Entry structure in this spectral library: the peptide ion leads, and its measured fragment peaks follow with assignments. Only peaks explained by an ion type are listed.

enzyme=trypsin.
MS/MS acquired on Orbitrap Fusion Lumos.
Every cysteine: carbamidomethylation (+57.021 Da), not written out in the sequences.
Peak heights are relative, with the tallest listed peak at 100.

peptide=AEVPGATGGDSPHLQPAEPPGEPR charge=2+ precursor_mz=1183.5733
	173.091(4) a2
	201.087(15) b2
	226.117(6) internal QP
	235.117(4) internal PH
	255.143(3) y2-NH3
	272.171(29) y2
	327.166(4) internal PGAT
	555.287(4) y5
	635.310(9) y6-NH3
	652.340(100) y6
	781.379(4) y7
	949.472(78) y9
	1059.517(5) y10-H2O
	1060.505(11) y10-NH3
	1077.524(17) y10
	1176.530(7) b13
	1190.613(11) y11
	1261.611(5) a14
	1289.610(6) b14
	1327.678(4) y12
	1417.657(10) b15
	1424.726(17) y13
	2048.984(8) y21-H2O
	2066.984(42) y21
Conf.: firm, 99%

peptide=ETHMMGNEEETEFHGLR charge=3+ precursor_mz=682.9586
	102.055(41) a1
	110.071(54) Imm-H
	120.080(17) Imm-F
	175.118(23) y1
	231.097(19) b2
	241.644(22) y4^2
	345.224(55) y3
	350.144(42) b3-H2O
	368.155(37) b3
	481.183(20) b4-H2O
	482.282(64) y4
	499.196(16) b4
	629.350(76) y5
	758.396(58) y6
	801.301(18) b7
	859.439(100) y7
	930.347(18) b8
	988.478(70) y8
	1117.521(37) y9
Conf.: firm, 99%

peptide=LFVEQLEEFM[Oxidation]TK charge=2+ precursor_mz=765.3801
	120.081(50) Imm-F
	201.123(10) internal VE-CO
	229.118(12) internal VE
	233.164(92) a2
	248.160(10) y2
	258.109(9) internal EQ
	261.159(100) b2
	331.197(7) y3-CH4SO
	357.174(12) internal VEQ
	360.228(9) b3
	395.195(16) y3
	471.261(9) b4-H2O
	478.266(16) y4-CH4SO
	542.264(25) y4
	607.305(10) y5-CH4SO
	671.307(22) y5
	736.351(21) y6-CH4SO
	782.334(8) y6-H2O
	800.348(31) y6
	849.434(22) y7-CH4SO
	913.436(33) y7
	1024.470(16) y8-NH3
	1041.496(17) y8
	1170.539(26) y9
	1205.606(10) y10-CH4SO
	1269.607(18) y10
Conf.: firm, 99%

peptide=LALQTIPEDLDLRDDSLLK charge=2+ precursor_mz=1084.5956
	147.113(5) y1
	157.133(5) a2
	185.128(14) b2
	212.103(10) internal QT-H2O
	230.113(5) internal QT
	242.149(12) internal LQ
	260.195(4) y2
	298.212(9) b3
	313.186(4) internal ALQ
	325.187(13) internal LQT-H2O
	343.197(7) internal LQT
	414.234(5) internal ALQT
	426.270(4) b4
	460.313(7) y4
	509.306(20) b5-H2O
	527.318(10) b5
	622.392(4) b6-H2O
	959.550(33) y8
	1187.658(15) y10
	1511.765(9) y13-NH3
	1528.784(100) y13
	1641.870(6) y14
	1742.918(10) y15
Conf.: firm, 99%